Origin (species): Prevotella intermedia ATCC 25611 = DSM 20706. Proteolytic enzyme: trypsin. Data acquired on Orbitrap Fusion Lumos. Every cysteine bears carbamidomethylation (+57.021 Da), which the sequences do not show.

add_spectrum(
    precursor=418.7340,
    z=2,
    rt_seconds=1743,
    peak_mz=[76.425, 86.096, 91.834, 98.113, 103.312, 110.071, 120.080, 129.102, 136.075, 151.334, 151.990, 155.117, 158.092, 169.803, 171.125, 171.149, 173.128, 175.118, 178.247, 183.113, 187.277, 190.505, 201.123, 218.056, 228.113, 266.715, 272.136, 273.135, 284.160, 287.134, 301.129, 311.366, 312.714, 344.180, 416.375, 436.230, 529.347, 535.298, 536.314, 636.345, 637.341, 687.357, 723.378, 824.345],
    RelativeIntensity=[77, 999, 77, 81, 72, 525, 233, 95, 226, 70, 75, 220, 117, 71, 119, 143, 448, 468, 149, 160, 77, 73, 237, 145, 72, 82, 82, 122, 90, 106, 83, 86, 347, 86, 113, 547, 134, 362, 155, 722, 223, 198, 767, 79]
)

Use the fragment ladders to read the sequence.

The neutral mass calculated from the precursor m/z 418.7340 and charge 2+ is 835.453 Da.

y series from the C-terminal end, starting value H2O + H+ (19.018):
y1 175.118: +156.100 = R
y3 436.230: +261.112 = a gap that could be F + N
y4 535.298: +99.068 = V
y5 636.345: +101.047 = T
y6 723.378: +87.033 = S
Gap between the last y ion and the whole peptide (MH+): 113.08 = L/I

Together the steps give LSTV[261.112 Da]R, with each open stretch written as its mass. I and L are not distinguished.

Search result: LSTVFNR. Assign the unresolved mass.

261.112 Da is FN, whose residues add up to 261.111.
Whole peptide: calculated 835.455 Da, measured 835.453.

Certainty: 99%
Identified fragments: {"Imm-L/I": 86.096, "Imm-F": 120.080, "y1-NH3": 158.092, "a2": 173.128, "y1": 175.118, "b2-H2O": 183.113, "b2": 201.123, "y2-NH3": 272.136, "b3-H2O": 284.160, "y3": 436.230, "y4": 535.298, "y5": 636.345, "y6": 723.378}